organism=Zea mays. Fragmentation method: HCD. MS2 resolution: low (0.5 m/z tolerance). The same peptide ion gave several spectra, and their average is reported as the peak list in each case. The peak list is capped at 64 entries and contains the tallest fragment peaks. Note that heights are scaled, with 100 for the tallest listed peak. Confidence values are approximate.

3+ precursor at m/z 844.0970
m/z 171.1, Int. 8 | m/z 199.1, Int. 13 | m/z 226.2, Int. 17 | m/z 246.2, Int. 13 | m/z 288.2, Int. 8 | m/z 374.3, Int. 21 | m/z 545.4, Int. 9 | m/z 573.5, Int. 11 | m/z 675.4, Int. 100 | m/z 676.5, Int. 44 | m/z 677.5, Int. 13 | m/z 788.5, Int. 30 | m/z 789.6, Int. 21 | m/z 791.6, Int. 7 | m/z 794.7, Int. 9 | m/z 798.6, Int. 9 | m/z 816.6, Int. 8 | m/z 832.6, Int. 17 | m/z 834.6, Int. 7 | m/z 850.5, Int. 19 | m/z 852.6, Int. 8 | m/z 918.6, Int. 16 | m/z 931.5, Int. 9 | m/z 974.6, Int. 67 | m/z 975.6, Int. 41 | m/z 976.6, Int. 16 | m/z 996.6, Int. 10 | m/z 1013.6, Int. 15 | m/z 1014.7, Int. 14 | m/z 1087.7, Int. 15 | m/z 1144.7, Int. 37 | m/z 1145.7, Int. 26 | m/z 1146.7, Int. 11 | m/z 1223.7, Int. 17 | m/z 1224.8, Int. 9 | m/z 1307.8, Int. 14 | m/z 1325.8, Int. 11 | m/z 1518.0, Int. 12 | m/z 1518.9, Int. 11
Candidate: FQGGSPYIYPLYGLGELPQGFAR
Match probability: 90%
Modifications: none
Formula: C121H172N28O32
Calculated mass: 2529.2692 Da
Share of listed intensity explained: 66%
Cleavages seen: 9 of 22
Order not fixed by the main ion series: F1-I8, P10-L11, G15-E16, P18-F21, A22-R23
Identified fragments:
y2 246.2
y6 675.4
y6 13C 676.5
y7 788.5
b15-H2O^2 798.6
b8 850.5
y9 974.6
y9 13C 975.6
b9-NH3 996.6
b9 1013.6
y10 1087.7
y11 1144.7
y11 13C 1145.7
b11 1223.7
b11 13C 1224.8
y12 1307.8
y14 1518.0
y14 13C 1518.9